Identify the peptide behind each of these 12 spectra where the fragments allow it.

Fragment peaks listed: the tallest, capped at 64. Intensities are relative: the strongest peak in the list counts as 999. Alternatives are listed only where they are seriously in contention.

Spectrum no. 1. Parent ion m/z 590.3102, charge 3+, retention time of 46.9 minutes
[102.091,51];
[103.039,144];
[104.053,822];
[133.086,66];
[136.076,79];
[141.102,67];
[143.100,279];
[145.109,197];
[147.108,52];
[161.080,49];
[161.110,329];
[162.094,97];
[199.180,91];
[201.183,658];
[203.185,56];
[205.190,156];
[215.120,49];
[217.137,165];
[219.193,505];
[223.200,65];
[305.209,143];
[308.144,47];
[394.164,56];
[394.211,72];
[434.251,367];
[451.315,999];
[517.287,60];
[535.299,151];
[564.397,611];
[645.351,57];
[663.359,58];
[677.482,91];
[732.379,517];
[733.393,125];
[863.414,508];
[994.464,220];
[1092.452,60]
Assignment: [iTRAQ8plex]-ETQS[Phospho]MMILK[iTRAQ8plex] - near certain
Mods: an iTRAQ 8-plex tag on the N-terminus, phosphorylation on S4 and an iTRAQ 8-plex tag on K9
Theoretical neutral mass: 1767.9126 Da
Residues the ladder does not order: S4-M6
Assigned peaks: 104.053 -> Imm-M; 305.209 -> cleaved tag; 434.251 -> b1; 451.315 -> y1; 517.287 -> b2-H2O; 535.299 -> b2; 564.397 -> y2; 645.351 -> b3-H2O; 663.359 -> b3; 677.482 -> y3; 732.379 -> b4-H3PO4; 863.414 -> b5-H3PO4; 994.464 -> b6-H3PO4

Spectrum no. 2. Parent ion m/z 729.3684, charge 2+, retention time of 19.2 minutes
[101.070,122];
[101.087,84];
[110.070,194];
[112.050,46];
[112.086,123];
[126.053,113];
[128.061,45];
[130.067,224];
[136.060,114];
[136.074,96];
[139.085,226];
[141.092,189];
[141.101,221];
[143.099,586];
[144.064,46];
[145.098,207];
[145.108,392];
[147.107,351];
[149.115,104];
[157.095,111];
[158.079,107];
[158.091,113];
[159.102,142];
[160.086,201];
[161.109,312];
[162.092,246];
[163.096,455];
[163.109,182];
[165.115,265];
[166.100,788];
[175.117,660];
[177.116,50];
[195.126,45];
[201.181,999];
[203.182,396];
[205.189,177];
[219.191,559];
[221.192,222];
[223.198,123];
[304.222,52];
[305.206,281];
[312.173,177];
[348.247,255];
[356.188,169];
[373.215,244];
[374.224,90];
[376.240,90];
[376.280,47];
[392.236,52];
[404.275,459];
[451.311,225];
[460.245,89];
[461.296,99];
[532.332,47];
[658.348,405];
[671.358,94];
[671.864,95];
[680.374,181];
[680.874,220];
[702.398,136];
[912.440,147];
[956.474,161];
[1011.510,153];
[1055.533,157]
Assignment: [iTRAQ8plex]-VGATS[Phospho]PTSPTR - very likely or [iTRAQ8plex]-VGAT[Phospho]SPTSPTR - long shot
Positional isomers that this scan does not fully resolve.
Mods: an iTRAQ 8-plex tag on the N-terminus and phosphorylation on S5
Theoretical neutral mass: 1456.7230 Da
Residues the ladder does not order: T4-S5, P6-T7, P9-T10
Assigned peaks under the best match: 112.086 -> Imm-R-NH3; 158.091 -> y1-NH3; 175.117 -> y1; 305.206 -> cleaved tag; 356.188 -> y3-NH3; 373.215 -> y3; 376.280 -> a1; 404.275 -> b1; 460.245 -> y4; 461.296 -> b2; 532.332 -> b3; 658.348 -> y6; 680.374 -> prec-H3PO4^2+; 680.874 -> prec-H3PO4^2+ M+1; 702.398 -> b5-H3PO4; 956.474 -> y10-H3PO4

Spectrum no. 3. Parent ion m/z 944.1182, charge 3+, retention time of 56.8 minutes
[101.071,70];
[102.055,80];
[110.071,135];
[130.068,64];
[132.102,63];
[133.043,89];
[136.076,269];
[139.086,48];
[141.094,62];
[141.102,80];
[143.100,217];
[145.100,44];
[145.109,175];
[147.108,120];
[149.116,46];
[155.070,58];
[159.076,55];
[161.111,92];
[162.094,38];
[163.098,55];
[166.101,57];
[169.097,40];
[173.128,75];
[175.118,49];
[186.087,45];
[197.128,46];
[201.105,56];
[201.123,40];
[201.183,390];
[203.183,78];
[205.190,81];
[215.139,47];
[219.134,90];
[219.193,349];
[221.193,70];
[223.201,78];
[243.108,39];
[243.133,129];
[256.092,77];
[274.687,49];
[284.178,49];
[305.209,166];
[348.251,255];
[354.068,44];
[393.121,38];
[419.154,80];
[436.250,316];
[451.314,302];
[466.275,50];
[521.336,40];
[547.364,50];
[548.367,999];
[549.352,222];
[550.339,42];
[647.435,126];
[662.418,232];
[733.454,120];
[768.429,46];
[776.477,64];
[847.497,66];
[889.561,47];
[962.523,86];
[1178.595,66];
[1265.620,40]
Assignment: [iTRAQ8plex]-MLLANDTDSC[Carbamidomethyl]YS[Phospho]GELEVPK[iTRAQ8plex] - toss-up or [iTRAQ8plex]-MLLANDTDSC[Carbamidomethyl]Y[Phospho]SGELEVPK[iTRAQ8plex] - long shot or [iTRAQ8plex]-MLLANDTDS[Phospho]C[Carbamidomethyl]YSGELEVPK[iTRAQ8plex] - long shot
Positional isomers that this scan does not fully resolve.
Assigned peaks under the best match: 102.055 -> Imm-E; 133.043 -> Imm-C(cam); 136.076 -> Imm-Y; 274.687 -> y2^2+; 305.209 -> cleaved tag; 354.068 -> internal S[Phospho]GE; 436.250 -> b1; 451.314 -> y1; 521.336 -> a2; 548.367 -> y2; 647.435 -> y3; 662.418 -> b3; 733.454 -> b4; 776.477 -> y4; 847.497 -> b5; 889.561 -> y5; 962.523 -> b6; 1178.595 -> b8; 1265.620 -> b9

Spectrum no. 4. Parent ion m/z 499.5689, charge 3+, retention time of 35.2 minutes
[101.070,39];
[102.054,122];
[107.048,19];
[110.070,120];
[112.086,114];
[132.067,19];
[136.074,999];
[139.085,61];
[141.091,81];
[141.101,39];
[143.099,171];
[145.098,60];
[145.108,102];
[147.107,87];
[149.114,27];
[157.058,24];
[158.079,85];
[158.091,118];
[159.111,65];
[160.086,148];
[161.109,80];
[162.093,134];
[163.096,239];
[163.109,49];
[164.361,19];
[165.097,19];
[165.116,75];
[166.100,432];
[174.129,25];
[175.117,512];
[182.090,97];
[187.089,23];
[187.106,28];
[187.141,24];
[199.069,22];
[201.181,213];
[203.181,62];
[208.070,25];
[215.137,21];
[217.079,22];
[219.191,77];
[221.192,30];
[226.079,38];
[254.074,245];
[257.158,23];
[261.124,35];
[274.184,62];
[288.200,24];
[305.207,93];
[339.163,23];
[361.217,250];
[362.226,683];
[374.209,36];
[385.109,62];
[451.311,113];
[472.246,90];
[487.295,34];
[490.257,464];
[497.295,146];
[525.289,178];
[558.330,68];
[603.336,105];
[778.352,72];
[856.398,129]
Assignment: [iTRAQ8plex]-GYSS[Phospho]DIESVR - likely or [iTRAQ8plex]-GYS[Phospho]SDIESVR - long shot
Positional isomers that this scan does not fully resolve.
Assigned peaks under the best match: 102.054 -> Imm-E; 112.086 -> Imm-R-NH3; 136.074 -> Imm-Y; 158.091 -> y1-NH3; 175.117 -> y1; 257.158 -> y2-NH3; 274.184 -> y2; 305.207 -> cleaved tag; 361.217 -> y3; 362.226 -> b1; 472.246 -> y4-H2O; 490.257 -> y4; 497.295 -> a2; 525.289 -> b2; 603.336 -> y5

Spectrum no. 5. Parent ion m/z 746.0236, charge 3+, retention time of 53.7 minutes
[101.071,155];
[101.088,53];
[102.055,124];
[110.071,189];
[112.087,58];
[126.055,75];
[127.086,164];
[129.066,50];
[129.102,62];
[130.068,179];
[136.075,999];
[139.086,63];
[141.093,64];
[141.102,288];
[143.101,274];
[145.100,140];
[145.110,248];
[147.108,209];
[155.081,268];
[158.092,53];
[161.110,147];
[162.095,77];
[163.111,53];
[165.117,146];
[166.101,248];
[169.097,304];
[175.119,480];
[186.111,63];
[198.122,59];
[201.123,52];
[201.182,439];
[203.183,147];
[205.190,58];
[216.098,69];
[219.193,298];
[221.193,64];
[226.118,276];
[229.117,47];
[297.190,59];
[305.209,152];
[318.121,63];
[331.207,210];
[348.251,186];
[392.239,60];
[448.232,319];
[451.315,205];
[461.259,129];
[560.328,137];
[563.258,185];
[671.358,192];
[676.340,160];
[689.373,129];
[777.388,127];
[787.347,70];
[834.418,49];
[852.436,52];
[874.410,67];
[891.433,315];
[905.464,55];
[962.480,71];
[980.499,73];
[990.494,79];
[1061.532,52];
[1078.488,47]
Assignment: [iTRAQ8plex]-SS[Phospho]VEYAGPAVNTIDLC[Carbamidomethyl]R - very likely
Mods: an iTRAQ 8-plex tag on the N-terminus, phosphorylation on S2 and carbamidomethylation on C16
Theoretical neutral mass: 2235.0550 Da
Residues the ladder does not order: S2-E4, Y5-G7, L15-C16
Assigned peaks: 102.055 -> Imm-E; 112.087 -> Imm-R-NH3; 136.075 -> Imm-Y; 158.092 -> y1-NH3; 175.119 -> y1; 226.118 -> internal AGP; 305.209 -> cleaved tag; 318.121 -> y2-NH3; 392.239 -> b1; 448.232 -> y3; 461.259 -> b2-H3PO4; 560.328 -> b3-H3PO4; 563.258 -> y4; 676.340 -> y5; 689.373 -> b4-H3PO4; 777.388 -> y6; 787.347 -> b4; 852.436 -> b5-H3PO4; 874.410 -> y7-NH3; 891.433 -> y7; 980.499 -> b7-H3PO4; 990.494 -> y8; 1061.532 -> y9; 1078.488 -> b7

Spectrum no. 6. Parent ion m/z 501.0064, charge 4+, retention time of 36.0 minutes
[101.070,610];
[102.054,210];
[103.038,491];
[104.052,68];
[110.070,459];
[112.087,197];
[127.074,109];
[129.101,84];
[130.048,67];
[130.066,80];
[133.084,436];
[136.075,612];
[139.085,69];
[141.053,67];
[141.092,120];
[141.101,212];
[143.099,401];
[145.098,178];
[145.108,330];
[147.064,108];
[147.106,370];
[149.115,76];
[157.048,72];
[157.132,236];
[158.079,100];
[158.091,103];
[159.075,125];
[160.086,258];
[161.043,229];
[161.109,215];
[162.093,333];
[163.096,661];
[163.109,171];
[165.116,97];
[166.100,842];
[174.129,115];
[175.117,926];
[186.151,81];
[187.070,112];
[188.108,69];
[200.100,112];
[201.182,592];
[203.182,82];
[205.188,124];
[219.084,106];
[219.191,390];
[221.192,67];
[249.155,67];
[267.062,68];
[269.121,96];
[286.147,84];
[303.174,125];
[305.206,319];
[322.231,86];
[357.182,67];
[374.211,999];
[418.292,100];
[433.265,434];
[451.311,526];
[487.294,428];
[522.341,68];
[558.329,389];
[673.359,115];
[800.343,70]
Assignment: [iTRAQ8plex]-QLGTRSS[Phospho]DVDALAQR - long shot or [iTRAQ8plex]-QLGT[Phospho]RSSDVDALAQR - long shot or [iTRAQ8plex]-QLGTRS[Phospho]SDVDALAQR - long shot
Positional isomers that this scan does not fully resolve.
Assigned peaks under the best match: 101.070 -> Imm-Q; 112.087 -> Imm-R-NH3; 158.091 -> y1-NH3; 175.117 -> y1; 286.147 -> y2-NH3; 303.174 -> y2; 357.182 -> y3-NH3; 374.211 -> y3; 433.265 -> b1; 487.294 -> y4; 558.329 -> y5; 673.359 -> y6

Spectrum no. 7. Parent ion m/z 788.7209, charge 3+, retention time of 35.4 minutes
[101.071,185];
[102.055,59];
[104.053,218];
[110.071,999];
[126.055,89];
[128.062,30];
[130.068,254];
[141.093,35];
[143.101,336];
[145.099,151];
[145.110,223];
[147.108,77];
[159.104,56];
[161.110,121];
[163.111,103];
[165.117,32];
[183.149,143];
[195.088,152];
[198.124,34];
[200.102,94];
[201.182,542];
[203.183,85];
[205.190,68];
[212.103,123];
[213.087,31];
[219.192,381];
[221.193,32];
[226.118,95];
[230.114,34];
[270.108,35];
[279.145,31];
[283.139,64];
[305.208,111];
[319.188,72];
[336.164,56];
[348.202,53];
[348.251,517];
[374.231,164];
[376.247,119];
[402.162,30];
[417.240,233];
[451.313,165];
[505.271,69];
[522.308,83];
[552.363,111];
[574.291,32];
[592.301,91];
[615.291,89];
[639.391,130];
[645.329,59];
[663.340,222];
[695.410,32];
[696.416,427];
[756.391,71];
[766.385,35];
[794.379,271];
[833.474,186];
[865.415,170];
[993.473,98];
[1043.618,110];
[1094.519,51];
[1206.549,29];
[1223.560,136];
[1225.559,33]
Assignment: [iTRAQ8plex]-S[Phospho]MSAMAQTEPIHGSTK[iTRAQ8plex] - very likely or [iTRAQ8plex]-SMS[Phospho]AMAQTEPIHGSTK[iTRAQ8plex] - long shot
Positional isomers that this scan does not fully resolve.
Mods: an iTRAQ 8-plex tag on the N-terminus, phosphorylation on S1 and an iTRAQ 8-plex tag on K16
Theoretical neutral mass: 2363.1476 Da
Residues the ladder does not order: S1-E9, P10-I11
Assigned peaks under the best match: 101.071 -> Imm-Q; 102.055 -> Imm-E; 104.053 -> Imm-M; 110.071 -> Imm-H; 195.088 -> internal HG; 200.102 -> internal AQ; 212.103 -> internal QT-H2O; 230.114 -> internal QT; 348.202 -> internal PIH; 417.240 -> y5^2+; 451.313 -> y1; 505.271 -> b2-H3PO4; 522.308 -> y7^2+; 552.363 -> y2; 592.301 -> b3-H3PO4; 639.391 -> y3; 663.340 -> b4-H3PO4; 696.416 -> y4; 794.379 -> b5-H3PO4; 833.474 -> y5; 865.415 -> b6-H3PO4; 993.473 -> b7-H3PO4; 1043.618 -> y7; 1094.519 -> b8-H3PO4; 1223.560 -> b9-H3PO4

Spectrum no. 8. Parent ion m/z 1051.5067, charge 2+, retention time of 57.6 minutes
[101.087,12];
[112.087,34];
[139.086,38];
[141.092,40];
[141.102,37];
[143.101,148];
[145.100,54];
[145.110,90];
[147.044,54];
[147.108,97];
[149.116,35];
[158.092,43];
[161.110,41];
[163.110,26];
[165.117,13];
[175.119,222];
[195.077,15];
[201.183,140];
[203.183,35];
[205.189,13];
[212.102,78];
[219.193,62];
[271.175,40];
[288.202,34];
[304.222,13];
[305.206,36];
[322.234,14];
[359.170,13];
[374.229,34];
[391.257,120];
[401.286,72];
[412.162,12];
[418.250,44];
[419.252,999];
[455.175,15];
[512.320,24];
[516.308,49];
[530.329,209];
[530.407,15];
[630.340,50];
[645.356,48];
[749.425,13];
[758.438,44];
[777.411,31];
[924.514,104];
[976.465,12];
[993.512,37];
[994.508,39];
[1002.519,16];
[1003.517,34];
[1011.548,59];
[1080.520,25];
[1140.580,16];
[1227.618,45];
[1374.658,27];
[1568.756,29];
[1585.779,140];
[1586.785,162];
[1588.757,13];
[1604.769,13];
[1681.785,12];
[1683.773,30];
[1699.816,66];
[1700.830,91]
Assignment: [iTRAQ8plex]-NPNFSESPS[Phospho]LDELLR - very likely
Mods: an iTRAQ 8-plex tag on the N-terminus and phosphorylation on S9
Theoretical neutral mass: 2101.0036 Da
Residues the ladder does not order: S5-S7, P8-S9
Assigned peaks: 112.087 -> Imm-R-NH3; 158.092 -> y1-NH3; 175.119 -> y1; 212.102 -> internal PN; 271.175 -> y2-NH3; 288.202 -> y2; 359.170 -> internal PNF; 391.257 -> a1; 401.286 -> y3; 419.252 -> b1; 512.320 -> y4-H2O; 516.308 -> b2; 530.329 -> y4; 630.340 -> b3; 645.356 -> y5; 749.425 -> a4; 758.438 -> y6; 777.411 -> b4; 924.514 -> y8-H3PO4; 976.465 -> b6-NH3; 1002.519 -> prec-H3PO4^2+; 1011.548 -> y9-H3PO4; 1080.520 -> b7; 1140.580 -> y10-H3PO4; 1227.618 -> y11-H3PO4; 1585.779 -> y14-H3PO4; 1586.785 -> y14-H3PO4 M+1; 1683.773 -> y14

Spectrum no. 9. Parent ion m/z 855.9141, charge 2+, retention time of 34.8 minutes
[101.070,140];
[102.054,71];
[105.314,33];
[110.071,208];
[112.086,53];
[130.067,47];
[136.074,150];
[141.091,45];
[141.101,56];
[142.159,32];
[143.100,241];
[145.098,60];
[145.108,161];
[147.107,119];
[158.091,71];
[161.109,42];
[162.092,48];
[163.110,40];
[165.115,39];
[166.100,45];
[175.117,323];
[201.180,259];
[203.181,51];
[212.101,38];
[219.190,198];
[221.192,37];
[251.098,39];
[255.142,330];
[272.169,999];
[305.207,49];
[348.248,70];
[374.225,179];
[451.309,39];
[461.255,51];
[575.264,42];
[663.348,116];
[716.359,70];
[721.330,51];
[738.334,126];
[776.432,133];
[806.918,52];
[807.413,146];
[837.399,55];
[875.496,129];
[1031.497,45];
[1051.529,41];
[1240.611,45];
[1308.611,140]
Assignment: [iTRAQ8plex]-S[Phospho]STTLVYSSEPR - likely or [iTRAQ8plex]-SS[Phospho]TTLVYSSEPR - long shot
Positional isomers that this scan does not fully resolve.
Assigned peaks under the best match: 102.054 -> Imm-E; 112.086 -> Imm-R-NH3; 136.074 -> Imm-Y; 158.091 -> y1-NH3; 175.117 -> y1; 251.098 -> internal YS; 255.142 -> y2-NH3; 272.169 -> y2; 305.207 -> cleaved tag; 663.348 -> b4-H3PO4; 738.334 -> y6; 776.432 -> b5-H3PO4; 806.918 -> prec-H3PO4^2+; 837.399 -> y7; 875.496 -> b6-H3PO4; 1051.529 -> y9

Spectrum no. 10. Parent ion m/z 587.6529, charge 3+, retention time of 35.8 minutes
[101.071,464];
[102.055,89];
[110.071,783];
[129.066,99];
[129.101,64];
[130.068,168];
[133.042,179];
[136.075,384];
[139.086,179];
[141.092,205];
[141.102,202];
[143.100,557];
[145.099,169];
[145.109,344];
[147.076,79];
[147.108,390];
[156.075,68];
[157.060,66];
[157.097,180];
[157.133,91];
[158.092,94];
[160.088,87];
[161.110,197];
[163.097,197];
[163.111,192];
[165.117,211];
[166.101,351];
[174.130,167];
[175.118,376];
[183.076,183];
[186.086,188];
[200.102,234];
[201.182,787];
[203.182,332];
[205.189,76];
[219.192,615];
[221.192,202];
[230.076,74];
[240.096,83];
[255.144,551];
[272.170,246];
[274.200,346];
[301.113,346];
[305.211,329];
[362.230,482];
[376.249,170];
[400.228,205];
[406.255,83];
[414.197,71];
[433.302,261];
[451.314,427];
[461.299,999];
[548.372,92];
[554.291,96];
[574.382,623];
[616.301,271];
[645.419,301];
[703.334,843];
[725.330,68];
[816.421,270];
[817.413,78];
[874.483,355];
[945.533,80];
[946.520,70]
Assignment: [iTRAQ8plex]-GVIANDAISSEQPR - near certain
Mods: an iTRAQ 8-plex tag on the N-terminus
Theoretical neutral mass: 1759.9371 Da
Residues the ladder does not order: N5-D6, S10-E11
Assigned peaks: 101.071 -> Imm-Q; 102.055 -> Imm-E; 158.092 -> y1-NH3; 175.118 -> y1; 255.144 -> y2-NH3; 272.170 -> y2; 301.113 -> internal AND; 305.211 -> cleaved tag; 362.230 -> b1; 400.228 -> y3; 414.197 -> internal IAND; 433.302 -> a2; 461.299 -> b2; 574.382 -> b3; 616.301 -> y5; 645.419 -> b4; 703.334 -> y6; 816.421 -> y7; 874.483 -> b6; 945.533 -> b7

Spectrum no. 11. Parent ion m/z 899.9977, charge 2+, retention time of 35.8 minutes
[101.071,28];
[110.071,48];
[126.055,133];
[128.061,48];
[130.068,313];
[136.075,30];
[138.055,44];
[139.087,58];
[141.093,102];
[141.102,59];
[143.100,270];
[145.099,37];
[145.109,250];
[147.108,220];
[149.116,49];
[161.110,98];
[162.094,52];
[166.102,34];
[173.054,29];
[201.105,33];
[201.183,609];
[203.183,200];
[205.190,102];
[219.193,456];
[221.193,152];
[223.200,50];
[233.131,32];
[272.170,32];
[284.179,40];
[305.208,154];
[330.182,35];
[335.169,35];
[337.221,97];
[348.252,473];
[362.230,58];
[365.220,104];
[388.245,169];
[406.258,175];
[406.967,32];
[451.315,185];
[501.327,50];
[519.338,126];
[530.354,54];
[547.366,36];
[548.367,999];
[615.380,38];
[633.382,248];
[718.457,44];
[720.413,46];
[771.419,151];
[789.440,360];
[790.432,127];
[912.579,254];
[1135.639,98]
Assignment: [iTRAQ8plex]-TLNSS[Phospho]PPAVPK[iTRAQ8plex] - near certain
Mods: an iTRAQ 8-plex tag on the N-terminus, phosphorylation on S5 and an iTRAQ 8-plex tag on K11
Theoretical neutral mass: 1797.9851 Da
Residues the ladder does not order: P6-V9
Assigned peaks: 305.208 -> cleaved tag; 406.258 -> b1; 451.315 -> y1; 501.327 -> b2-H2O; 519.338 -> b2; 530.354 -> y2-H2O; 548.367 -> y2; 633.382 -> b3; 720.413 -> b4; 789.440 -> b5-H3PO4; 912.579 -> y6

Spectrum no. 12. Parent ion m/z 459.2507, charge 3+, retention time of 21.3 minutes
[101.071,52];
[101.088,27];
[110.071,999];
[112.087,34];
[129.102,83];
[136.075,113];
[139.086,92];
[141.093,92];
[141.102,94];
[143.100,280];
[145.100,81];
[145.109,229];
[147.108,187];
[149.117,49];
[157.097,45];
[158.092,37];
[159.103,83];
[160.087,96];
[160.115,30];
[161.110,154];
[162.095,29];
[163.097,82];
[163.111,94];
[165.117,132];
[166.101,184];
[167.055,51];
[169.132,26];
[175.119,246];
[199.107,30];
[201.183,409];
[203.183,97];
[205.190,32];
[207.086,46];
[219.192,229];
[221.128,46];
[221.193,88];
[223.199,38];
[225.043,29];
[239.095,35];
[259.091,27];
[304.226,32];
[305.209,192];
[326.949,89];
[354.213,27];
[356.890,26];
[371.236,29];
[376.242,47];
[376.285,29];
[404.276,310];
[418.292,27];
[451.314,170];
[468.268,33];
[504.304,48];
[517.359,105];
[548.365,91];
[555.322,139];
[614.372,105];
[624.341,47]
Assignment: [iTRAQ8plex]-VIHS[Phospho]PSPVR - near certain
Mods: an iTRAQ 8-plex tag on the N-terminus and phosphorylation on S4
Theoretical neutral mass: 1374.7328 Da
Residues the ladder does not order: H3-S4, P5-S6, P7-V8
Assigned peaks: 110.071 -> Imm-H; 112.087 -> Imm-R-NH3; 158.092 -> y1-NH3; 175.119 -> y1; 221.128 -> y4-NH3^2+; 305.209 -> cleaved tag; 354.213 -> y3-NH3; 371.236 -> y3; 376.285 -> a1; 404.276 -> b1; 517.359 -> b2; 555.322 -> y5; 624.341 -> y6-H3PO4

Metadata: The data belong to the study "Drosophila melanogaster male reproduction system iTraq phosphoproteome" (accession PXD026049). Sample source (organism): Drosophila melanogaster. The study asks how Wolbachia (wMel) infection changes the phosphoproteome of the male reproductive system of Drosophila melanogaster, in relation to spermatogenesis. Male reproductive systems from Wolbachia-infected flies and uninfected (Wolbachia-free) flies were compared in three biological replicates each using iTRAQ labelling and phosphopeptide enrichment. Peptides were produced with trypsin as the protease. Run on Q Exactive HF, fragmented with HCD.